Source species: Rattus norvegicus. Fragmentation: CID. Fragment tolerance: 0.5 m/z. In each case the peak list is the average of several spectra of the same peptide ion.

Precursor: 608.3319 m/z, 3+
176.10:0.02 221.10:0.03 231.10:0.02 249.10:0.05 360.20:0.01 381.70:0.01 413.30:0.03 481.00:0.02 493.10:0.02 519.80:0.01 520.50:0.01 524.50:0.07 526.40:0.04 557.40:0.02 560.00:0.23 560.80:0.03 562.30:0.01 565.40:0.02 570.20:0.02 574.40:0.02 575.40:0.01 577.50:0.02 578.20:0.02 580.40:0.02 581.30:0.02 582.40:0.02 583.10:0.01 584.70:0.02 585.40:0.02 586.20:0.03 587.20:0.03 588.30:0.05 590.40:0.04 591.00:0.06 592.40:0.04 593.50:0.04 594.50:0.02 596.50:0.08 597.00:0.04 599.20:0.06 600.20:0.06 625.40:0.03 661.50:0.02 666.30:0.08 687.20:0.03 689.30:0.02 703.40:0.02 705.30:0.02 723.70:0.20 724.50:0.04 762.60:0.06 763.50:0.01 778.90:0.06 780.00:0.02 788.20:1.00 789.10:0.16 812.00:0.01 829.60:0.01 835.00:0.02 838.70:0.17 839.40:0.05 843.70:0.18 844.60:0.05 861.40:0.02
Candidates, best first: {"FTEDLVASVVHVLTHR": "99%"}
Modifications: none; Bond coverage: 11 of 15
Peak annotations: y3 (413.30), y4 (526.40), y5 (625.40), y6 (762.60), y8++ (481.00), y9++ (524.50), y10++ (560.00), y12++ (666.30), y13++ (723.70), y14++ (788.20), y15++ (838.70), b2 (249.10), b6 (705.30), y7-H2O (843.70), b5-H2O (588.30), a2 (221.10), y6 isotope (763.50)